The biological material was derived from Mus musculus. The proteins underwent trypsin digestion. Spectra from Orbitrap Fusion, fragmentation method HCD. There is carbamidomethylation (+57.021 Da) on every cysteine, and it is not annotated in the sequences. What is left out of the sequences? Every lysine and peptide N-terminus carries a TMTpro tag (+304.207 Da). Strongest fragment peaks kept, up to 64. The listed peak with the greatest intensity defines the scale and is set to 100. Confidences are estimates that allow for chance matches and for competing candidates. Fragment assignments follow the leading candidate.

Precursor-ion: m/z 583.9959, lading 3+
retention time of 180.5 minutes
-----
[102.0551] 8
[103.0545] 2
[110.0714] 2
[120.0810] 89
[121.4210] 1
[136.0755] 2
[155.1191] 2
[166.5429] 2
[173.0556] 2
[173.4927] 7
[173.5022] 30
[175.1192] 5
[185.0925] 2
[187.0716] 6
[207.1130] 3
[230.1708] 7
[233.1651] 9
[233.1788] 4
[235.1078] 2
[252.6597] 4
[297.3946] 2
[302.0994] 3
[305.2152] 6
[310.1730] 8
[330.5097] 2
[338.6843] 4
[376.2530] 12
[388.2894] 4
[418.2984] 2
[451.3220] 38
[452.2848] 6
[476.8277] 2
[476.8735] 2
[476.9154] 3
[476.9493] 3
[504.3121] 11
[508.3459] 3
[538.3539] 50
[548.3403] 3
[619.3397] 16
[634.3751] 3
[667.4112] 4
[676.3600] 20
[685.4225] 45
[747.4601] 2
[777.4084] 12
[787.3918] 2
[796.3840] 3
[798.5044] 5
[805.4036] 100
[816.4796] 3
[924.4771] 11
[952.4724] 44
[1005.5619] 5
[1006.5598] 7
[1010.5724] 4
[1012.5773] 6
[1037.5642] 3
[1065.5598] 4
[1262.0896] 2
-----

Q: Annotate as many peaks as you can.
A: y_1 (451.3220), y_2 (538.3539), y_3 (685.4225), y_4 (798.5044), b_1 (376.2530), b_2 (504.3121), b_3 (619.3397), b_4 (676.3600), b_5 (805.4036), b_6 (952.4724), b_7 (1065.5598), y_3-H2O (667.4112), b_5-H2O (787.3918), a_5 (777.4084), a_6 (924.4771), a_7 (1037.5642), internal-DG (173.0556), internal-GE (187.0716), internal-FS-CO (207.1130), internal-FS (235.1078), internal-DGE (302.0994), imm E (102.0551), imm F (120.0810), cleaved tag (305.2152)

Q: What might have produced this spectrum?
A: AQDGEFIFSK
Confidence in the match: 99%
Lower-ranked matches: n/a

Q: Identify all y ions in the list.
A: y1, y2, y3 and y4.

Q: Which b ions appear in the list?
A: b1, b2, b3, b4, b5, b6 and b7.

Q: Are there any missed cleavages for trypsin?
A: Zero missed sites.

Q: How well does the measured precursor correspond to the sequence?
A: Calculated m/z 583.9938 implies an error of +3.7 ppm.